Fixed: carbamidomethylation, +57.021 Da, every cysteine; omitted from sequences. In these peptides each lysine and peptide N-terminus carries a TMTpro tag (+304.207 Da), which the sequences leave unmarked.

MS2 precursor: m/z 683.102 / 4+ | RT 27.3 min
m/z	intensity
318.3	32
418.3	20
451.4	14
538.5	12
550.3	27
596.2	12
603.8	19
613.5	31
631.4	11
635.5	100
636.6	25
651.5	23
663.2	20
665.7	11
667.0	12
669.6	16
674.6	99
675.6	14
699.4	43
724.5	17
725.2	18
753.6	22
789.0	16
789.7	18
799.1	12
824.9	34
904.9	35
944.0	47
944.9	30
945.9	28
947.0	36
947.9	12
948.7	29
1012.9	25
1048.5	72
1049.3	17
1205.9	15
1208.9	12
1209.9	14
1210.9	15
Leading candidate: AGVRPSSSGSAWEACSEAPSK
Confidence: 99%
Competing matches: none close
Share of listed intensity explained: 38%; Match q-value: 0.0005; From protein: General transcription factor 3C polypeptide 1 (GTF3C1, Q12789); Species: Homo sapiens; Observed mass: 2728.379 Da; Stretches of unproven order: A1-S10, E17-A18
Marked peaks:
318.3	32	y3²⁺
418.3	20	y5²⁺
451.4	14	y1
538.5	12	y2
550.3	27	?
596.2	12	b10²⁺
603.8	19	?
613.5	31	?
631.4	11	b11²⁺
635.5	100	y3
636.6	25	y3 iso1
651.5	23	?
663.2	20	?
665.7	11	?
667.0	12	?
669.6	16	?
674.6	99	?
675.6	14	?
699.4	43	?
724.5	17	b12²⁺
725.2	18	?
753.6	22	?
789.0	16	b13²⁺
789.7	18	?
799.1	12	?
824.9	34	b14²⁺
904.9	35	b15²⁺
944.0	47	?
944.9	30	?
945.9	28	?
947.0	36	?
947.9	12	?
948.7	29	?
1012.9	25	?
1048.5	72	b18²⁺
1049.3	17	?
1205.9	15	?
1208.9	12	?
1209.9	14	?
1210.9	15	?

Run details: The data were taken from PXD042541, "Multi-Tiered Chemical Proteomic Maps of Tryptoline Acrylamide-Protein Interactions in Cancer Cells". Derived from Homo sapiens. Sample conditions: strain: Ramos; material: cells. Proteins were digested with trypsin. Fragmentation: CID. Low-resolution MS/MS; allow 0.5 m/z on fragment masses.